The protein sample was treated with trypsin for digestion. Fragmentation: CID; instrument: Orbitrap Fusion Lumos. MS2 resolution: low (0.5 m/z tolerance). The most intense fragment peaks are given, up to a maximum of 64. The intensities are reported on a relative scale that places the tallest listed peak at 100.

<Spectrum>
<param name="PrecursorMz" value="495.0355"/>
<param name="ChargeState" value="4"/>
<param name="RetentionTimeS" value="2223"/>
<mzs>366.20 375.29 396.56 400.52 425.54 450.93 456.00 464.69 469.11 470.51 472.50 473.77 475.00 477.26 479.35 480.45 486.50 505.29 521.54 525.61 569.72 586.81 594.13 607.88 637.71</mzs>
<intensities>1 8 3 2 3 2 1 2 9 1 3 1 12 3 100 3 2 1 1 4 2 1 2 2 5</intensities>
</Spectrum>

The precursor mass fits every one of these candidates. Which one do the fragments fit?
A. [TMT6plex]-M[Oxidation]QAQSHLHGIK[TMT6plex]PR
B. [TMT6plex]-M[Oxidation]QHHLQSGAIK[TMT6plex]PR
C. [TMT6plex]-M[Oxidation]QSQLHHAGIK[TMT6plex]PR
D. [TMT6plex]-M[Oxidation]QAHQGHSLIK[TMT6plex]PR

Final answer: A, [TMT6plex]-M[Oxidation]QAQSHLHGIK[TMT6plex]PR. Matched fragment ions of the b and y series: 11 for A, 4 for B, 3 for C and 3 for D.

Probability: 99%
Ions assigned:
  469.11 y6 2+
  477.26 a2
  525.61 y7 2+
  594.13 y8 2+